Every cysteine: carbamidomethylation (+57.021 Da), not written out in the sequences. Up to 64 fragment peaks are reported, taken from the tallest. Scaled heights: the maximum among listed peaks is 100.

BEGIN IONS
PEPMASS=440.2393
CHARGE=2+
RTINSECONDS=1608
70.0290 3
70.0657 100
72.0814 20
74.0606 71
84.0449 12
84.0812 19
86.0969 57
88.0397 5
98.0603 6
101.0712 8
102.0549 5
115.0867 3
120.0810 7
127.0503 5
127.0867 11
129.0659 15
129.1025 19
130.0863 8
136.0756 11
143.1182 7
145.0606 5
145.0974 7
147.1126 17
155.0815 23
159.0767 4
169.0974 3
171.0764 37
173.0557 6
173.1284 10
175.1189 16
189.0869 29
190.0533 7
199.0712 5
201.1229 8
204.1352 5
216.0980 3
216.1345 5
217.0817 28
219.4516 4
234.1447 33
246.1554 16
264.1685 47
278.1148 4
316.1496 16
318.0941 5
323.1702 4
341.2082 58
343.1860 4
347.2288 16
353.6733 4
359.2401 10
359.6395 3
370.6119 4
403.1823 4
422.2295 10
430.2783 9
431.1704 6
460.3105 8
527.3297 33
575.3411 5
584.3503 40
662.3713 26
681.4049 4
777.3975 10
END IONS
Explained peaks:
- 175.12: y1
- 246.16: y2
- 359.24: y3
- 430.28: y4
- 527.33: y5
- 264.17: y5^2
- 584.35: y6
- 681.40: y7
- 341.21: y7^2
- 199.07: b2
- 278.11: b3-H2O
- 84.04: a1
- 171.08: a2
- 127.09: internal-PG-CO
- 155.08: internal-PG
- 169.10: internal-PA
- 323.17: internal-PGPA
- 70.07: immonium P
- 86.10: immonium L/I
- 101.07: immonium Q
Top hit: [Gln->pyro-Glu]-QSPGPALAR
Certainty: high
Chemical formula: C38H62N12O12
Precursor mass error: +3.4 ppm
Matched intensity: 50%
Bond coverage: 7 of 8
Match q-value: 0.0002
Precursor neutral mass: 878.464 Da
Further peaks fit a co-eluting peptide: TDSDIISK, charge 2, m/z 439.73; its peaks: y1 147.11, b2 217.08, y2 234.14, y3 347.23, y4 460.31, y5 575.34, y6 662.37, y7 777.40

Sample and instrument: The biological material was derived from Homo sapiens. The enzyme used for digestion was trypsin. Acquisition: HCD on Q Exactive HF.